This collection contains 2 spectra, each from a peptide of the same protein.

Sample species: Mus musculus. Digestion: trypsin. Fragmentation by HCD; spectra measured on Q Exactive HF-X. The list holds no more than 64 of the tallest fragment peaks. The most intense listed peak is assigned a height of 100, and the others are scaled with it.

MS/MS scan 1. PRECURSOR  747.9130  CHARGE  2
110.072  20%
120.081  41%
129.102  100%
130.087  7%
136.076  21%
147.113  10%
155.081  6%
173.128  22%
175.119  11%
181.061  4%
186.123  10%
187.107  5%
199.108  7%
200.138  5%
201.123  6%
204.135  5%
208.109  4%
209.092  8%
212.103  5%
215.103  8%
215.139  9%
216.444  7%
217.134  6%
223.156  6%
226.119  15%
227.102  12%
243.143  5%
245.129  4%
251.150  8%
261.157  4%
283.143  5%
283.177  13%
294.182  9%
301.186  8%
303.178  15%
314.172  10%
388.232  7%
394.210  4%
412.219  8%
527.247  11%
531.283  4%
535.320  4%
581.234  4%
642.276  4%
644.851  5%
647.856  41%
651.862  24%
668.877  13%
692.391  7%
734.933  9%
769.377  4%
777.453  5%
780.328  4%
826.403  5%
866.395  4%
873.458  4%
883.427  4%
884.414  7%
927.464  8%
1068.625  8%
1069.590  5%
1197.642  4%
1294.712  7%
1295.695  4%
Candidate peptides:
1) SLPEYKELLQFK 99%
Fragment assignments:
110.072  20% (?)
120.081  41% (F immonium)
129.102  100% (y1-H2O)
130.087  7% (y1-NH3)
136.076  21% (Y immonium)
147.113  10% (y1)
155.081  6% (?)
173.128  22% (a2)
175.119  11% (?)
181.061  4% (?)
186.123  10% (?)
187.107  5% (?)
199.108  7% (?)
200.138  5% (?)
201.123  6% (b2)
204.135  5% (?)
208.109  4% (?)
209.092  8% (?)
212.103  5% (?)
215.103  8% (?)
215.139  9% (?)
216.444  7% (?)
217.134  6% (?)
223.156  6% (?)
226.119  15% (?)
227.102  12% (?)
243.143  5% (?)
245.129  4% (?)
251.150  8% (?)
261.157  4% (?)
283.143  5% (?)
283.177  13% (?)
294.182  9% (y2)
301.186  8% (?)
303.178  15% (?)
314.172  10% (?)
388.232  7% (?)
394.210  4% (?)
412.219  8% (?)
527.247  11% (?)
531.283  4% (?)
535.320  4% (y4)
581.234  4% (?)
642.276  4% (?)
644.851  5% (?)
647.856  41% (y10++)
651.862  24% (?)
668.877  13% (?)
692.391  7% (?)
734.933  9% (?)
769.377  4% (?)
777.453  5% (y6)
780.328  4% (?)
826.403  5% (?)
866.395  4% (?)
873.458  4% (?)
883.427  4% (?)
884.414  7% (?)
927.464  8% (?)
1068.625  8% (y8)
1069.590  5% (?)
1197.642  4% (y9)
1294.712  7% (y10)
1295.695  4% (?)

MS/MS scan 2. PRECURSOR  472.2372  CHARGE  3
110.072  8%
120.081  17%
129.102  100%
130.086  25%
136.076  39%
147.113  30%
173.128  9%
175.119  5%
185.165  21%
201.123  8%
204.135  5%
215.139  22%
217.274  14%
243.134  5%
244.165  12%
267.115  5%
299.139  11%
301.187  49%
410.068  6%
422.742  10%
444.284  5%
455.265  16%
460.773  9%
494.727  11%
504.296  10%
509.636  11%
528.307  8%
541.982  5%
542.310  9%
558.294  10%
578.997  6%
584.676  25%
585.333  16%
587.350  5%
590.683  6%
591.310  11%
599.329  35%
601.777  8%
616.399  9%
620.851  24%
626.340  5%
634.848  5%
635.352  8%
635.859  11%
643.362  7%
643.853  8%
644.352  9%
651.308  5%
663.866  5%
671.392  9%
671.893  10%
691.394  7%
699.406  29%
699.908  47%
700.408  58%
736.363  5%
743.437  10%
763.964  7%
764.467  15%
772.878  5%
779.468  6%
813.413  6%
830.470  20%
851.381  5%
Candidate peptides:
1) IVVDHDADFQGAK 99%
Fragment assignments:
110.072  8% (H immonium)
120.081  17% (F immonium)
129.102  100% (y1-H2O)
130.086  25% (y1-NH3)
136.076  39% (?)
147.113  30% (y1)
173.128  9% (?)
175.119  5% (?)
185.165  21% (a2)
201.123  8% (y2-NH3)
204.135  5% (?)
215.139  22% (?)
217.274  14% (?)
243.134  5% (?)
244.165  12% (?)
267.115  5% (?)
299.139  11% (?)
301.187  49% (?)
410.068  6% (?)
422.742  10% (?)
444.284  5% (?)
455.265  16% (?)
460.773  9% (?)
494.727  11% (y9++)
504.296  10% (?)
509.636  11% (?)
528.307  8% (?)
541.982  5% (?)
542.310  9% (?)
558.294  10% (?)
578.997  6% (?)
584.676  25% (?)
585.333  16% (?)
587.350  5% (?)
590.683  6% (?)
591.310  11% (?)
599.329  35% (?)
601.777  8% (y11++)
616.399  9% (?)
620.851  24% (?)
626.340  5% (?)
634.848  5% (?)
635.352  8% (?)
635.859  11% (?)
643.362  7% (?)
643.853  8% (?)
644.352  9% (?)
651.308  5% (y12++)
663.866  5% (?)
671.392  9% (?)
671.893  10% (?)
691.394  7% (?)
699.406  29% (?)
699.908  47% (?)
700.408  58% (?)
736.363  5% (y7)
743.437  10% (?)
763.964  7% (?)
764.467  15% (?)
772.878  5% (?)
779.468  6% (?)
813.413  6% (?)
830.470  20% (?)
851.381  5% (y8)

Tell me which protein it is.
ZZ-type zinc finger-containing protein 3 (Zzz3, Q6KAQ7).

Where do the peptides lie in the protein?
IVVDHDADFQGAK (156-168), SLPEYKELLQFK (795-806).

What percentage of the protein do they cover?
Sequence coverage is 3% (25 of 910 residues).